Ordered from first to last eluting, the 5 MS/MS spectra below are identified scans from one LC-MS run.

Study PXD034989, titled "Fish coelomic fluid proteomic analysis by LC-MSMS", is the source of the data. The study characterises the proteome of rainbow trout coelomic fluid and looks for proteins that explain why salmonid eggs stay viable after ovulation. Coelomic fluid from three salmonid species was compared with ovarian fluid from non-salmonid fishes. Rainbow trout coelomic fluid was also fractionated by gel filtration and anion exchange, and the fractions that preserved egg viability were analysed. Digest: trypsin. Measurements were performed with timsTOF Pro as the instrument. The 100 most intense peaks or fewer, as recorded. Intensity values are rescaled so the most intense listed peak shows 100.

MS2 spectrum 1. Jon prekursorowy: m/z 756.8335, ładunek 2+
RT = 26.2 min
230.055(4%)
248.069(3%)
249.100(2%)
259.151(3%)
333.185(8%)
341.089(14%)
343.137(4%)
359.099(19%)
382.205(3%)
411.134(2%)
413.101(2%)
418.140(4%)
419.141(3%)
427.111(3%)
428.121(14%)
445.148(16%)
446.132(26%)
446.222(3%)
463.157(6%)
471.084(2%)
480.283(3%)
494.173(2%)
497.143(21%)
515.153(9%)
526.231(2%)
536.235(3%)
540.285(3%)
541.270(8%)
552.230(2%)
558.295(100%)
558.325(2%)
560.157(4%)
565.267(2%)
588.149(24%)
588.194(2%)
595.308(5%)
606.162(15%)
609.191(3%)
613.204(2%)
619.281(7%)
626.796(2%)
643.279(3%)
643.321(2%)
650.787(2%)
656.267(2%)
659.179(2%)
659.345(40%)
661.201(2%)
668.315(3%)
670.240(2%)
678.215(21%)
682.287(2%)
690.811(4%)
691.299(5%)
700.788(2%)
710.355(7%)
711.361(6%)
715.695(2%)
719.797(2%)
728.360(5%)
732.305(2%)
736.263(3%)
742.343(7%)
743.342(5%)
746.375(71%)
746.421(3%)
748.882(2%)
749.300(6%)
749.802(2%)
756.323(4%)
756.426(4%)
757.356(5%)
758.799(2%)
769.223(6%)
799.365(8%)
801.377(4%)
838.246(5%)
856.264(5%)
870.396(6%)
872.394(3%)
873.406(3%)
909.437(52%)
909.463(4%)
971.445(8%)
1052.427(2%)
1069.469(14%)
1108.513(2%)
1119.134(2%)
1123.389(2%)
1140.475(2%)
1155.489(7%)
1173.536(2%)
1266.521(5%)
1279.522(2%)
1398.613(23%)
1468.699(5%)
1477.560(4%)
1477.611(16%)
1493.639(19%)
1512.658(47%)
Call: NPESNTAGM[Oxidation]DVFSK
Conf.: probable
Assigned peaks:
480.283	y4
595.308	y5
742.343	y6
799.365	y7
870.396	y8
971.445	y9
1398.613	y13
643.279	b6
1279.522	b12
1155.489	y11-NH3
690.811	y13-H2O 2+
691.299	y13-NH3 2+
1512.658	prec
743.342	y6 M+1

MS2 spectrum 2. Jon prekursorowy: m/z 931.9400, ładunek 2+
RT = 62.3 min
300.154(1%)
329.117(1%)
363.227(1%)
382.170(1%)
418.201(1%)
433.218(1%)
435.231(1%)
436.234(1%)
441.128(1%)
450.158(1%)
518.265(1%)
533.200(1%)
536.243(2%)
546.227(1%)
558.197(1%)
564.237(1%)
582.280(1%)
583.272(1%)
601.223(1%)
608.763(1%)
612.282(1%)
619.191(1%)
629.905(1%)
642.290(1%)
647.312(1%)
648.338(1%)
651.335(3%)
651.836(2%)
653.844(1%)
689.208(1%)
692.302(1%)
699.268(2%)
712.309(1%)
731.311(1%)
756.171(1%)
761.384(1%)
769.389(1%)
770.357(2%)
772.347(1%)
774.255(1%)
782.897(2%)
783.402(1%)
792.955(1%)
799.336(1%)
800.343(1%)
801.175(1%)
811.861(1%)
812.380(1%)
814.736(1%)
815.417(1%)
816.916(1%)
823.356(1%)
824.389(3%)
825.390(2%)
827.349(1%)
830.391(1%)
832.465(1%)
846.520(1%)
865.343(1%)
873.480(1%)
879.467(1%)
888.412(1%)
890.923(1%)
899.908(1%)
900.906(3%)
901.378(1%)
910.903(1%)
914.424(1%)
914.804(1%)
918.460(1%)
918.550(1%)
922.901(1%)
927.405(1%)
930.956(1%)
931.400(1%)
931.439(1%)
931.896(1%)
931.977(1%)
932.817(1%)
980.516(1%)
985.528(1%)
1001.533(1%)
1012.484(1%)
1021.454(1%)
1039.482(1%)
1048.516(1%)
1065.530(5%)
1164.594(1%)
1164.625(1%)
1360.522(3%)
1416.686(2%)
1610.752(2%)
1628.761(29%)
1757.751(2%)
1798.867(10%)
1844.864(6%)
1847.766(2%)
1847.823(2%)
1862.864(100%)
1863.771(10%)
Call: SFPDDHVQLLEM[Oxidation]PYR
Conf.: probable
Assigned peaks:
435.231	y3
824.389	y6
1065.530	y8
1164.594	y9
651.335	y10 2+
1416.686	y11
1628.761	y13
888.412	y14 2+
699.268	b6
1039.482	b9
418.201	y3-NH3
518.265	y4-CH4SO
647.312	y5-CH4SO
873.480	y7-CH4SO
1001.533	y8-CH4SO
1048.516	y8-NH3
1610.752	y13-H2O
1862.864	prec
564.237	int PDDHV
651.836	y10 2+ M+1
825.390	y6 M+1

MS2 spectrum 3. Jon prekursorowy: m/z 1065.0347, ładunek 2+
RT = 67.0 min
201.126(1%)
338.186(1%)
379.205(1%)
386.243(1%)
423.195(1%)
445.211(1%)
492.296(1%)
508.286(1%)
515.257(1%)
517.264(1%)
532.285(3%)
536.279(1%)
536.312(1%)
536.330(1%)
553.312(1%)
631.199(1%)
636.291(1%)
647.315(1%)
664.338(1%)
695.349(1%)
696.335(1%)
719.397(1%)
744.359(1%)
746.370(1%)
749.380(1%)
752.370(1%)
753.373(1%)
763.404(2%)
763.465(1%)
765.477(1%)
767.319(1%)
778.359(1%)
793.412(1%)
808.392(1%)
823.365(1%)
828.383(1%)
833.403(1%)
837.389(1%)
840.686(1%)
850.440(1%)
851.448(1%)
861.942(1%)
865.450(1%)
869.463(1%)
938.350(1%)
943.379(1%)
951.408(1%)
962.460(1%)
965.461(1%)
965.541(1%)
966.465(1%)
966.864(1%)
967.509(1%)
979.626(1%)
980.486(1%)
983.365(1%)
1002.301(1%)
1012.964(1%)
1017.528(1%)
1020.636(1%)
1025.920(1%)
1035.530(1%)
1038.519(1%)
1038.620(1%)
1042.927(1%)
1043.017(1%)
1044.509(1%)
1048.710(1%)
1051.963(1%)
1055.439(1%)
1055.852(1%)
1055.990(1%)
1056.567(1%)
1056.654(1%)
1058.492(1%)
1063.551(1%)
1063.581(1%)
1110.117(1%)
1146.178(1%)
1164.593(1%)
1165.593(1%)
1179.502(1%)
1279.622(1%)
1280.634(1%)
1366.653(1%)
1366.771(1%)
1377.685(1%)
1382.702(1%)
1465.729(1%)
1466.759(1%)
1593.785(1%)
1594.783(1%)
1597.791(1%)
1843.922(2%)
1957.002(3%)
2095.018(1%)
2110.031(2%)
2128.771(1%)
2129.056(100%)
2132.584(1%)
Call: GDIHLQVSDTPTLGYPPYR
Conf.: probable
Assigned peaks:
532.285	y4
695.349	y5
752.370	y6
865.450	y7
1164.593	y10
1279.622	y11
1366.653	y12
1465.729	y13
1593.785	y14
1843.922	y16
1957.002	y17
423.195	b4
536.279	b5
664.338	b6
763.404	b7
850.440	b8
965.461	b9
1377.685	b13
515.257	y4-NH3
647.315	b6-NH3
833.403	b8-NH3
508.286	a5
2129.056	prec
753.373	y6 M+1
851.448	b8 M+1
966.465	b9 M+1
1165.593	y10 M+1
1280.634	y11 M+1
1594.783	y14 M+1

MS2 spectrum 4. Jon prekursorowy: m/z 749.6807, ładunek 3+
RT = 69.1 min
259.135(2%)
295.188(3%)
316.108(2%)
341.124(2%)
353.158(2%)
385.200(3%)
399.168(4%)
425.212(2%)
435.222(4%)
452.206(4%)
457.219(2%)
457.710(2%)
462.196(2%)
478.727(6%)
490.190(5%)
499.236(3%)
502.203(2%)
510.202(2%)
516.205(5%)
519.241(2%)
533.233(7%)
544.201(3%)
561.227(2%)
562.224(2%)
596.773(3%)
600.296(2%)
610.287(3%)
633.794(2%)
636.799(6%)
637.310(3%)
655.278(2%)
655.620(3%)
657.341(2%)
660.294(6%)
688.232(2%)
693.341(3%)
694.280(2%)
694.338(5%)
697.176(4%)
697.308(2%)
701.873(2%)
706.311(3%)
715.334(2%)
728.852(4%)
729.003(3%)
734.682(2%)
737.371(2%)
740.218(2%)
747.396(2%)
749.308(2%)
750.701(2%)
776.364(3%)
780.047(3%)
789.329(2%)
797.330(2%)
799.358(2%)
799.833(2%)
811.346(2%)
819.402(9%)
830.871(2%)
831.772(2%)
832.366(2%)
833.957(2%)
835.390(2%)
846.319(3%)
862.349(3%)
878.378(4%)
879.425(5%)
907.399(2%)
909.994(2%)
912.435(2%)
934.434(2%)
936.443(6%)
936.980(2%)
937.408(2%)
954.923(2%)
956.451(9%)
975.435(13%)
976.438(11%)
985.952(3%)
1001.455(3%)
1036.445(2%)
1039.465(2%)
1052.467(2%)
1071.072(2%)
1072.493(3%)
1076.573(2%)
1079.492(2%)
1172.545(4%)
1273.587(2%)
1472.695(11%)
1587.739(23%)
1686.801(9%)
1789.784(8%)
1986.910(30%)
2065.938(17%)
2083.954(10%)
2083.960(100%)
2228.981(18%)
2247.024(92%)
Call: YPDNAVDSLTTNHYSQFFK
Conf.: confident
Assigned peaks:
819.402	y6
956.451	y7
478.727	y7 2+
636.799	y10 2+
693.341	y11 2+
1472.695	y12
1587.739	y13
1686.801	y14
879.425	y15 2+
936.443	y16 2+
1986.910	y17
2083.960	y18
490.190	b4
561.227	b5
660.294	b6
862.349	b8
975.435	b9
835.390	y14-NH3 2+
2065.938	y18-H2O
544.201	b5-NH3
706.311	b13-NH3 2+
462.196	a4
533.233	a5
2247.024	prec
353.158	int TNH
502.203	int NHYS
976.438	b9 M+1

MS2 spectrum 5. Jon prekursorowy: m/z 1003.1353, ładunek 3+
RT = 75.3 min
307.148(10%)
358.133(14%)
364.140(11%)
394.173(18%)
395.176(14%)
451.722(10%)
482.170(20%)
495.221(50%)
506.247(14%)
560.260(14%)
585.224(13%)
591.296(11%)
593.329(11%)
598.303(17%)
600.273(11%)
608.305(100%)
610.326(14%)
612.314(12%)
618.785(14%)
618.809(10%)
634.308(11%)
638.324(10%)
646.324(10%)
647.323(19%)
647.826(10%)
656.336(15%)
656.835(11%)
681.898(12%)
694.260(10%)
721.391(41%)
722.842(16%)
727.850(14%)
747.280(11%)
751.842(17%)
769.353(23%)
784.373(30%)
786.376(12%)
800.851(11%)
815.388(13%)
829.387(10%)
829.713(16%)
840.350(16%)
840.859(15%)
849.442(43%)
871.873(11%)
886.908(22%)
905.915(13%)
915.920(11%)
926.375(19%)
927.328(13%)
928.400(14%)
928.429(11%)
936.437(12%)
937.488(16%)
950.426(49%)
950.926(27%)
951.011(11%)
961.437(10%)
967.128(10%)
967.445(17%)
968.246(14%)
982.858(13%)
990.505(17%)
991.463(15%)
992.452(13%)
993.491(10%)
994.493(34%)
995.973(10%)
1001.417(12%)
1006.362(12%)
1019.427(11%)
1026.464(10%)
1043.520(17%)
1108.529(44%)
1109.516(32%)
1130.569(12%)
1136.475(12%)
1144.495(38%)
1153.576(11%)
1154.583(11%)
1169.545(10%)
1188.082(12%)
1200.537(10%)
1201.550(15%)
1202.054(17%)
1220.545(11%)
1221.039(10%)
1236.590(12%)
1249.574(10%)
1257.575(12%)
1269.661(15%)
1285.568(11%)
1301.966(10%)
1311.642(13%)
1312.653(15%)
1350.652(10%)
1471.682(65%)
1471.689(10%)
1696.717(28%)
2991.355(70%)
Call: IDSVHPDLIYSAC[Carbamidomethyl]WNQDGSQILTSC[Carbamidomethyl]K
Conf.: confident
Assigned peaks:
307.148	y2
394.173	y3
495.221	y4
608.305	y5
721.391	y6
849.442	y7
993.491	y9
1108.529	y10
1236.590	y11
618.809	y11 2+
1350.652	y12
1696.717	y14
990.505	b9
1153.576	b10
1311.642	b12
656.336	b12 2+
1471.689	b13
829.387	b14 2+
950.426	b16 2+
1200.537	b21 2+
840.350	y14-NH3 2+
647.323	b12-H2O 2+
358.133	int NQD
482.170	int YSAC[Carbamidomethyl]
647.826	b12-H2O 2+ M+1
656.835	b12 2+ M+1
950.926	b16 2+ M+1
1154.583	b10 M+1
1312.653	b12 M+1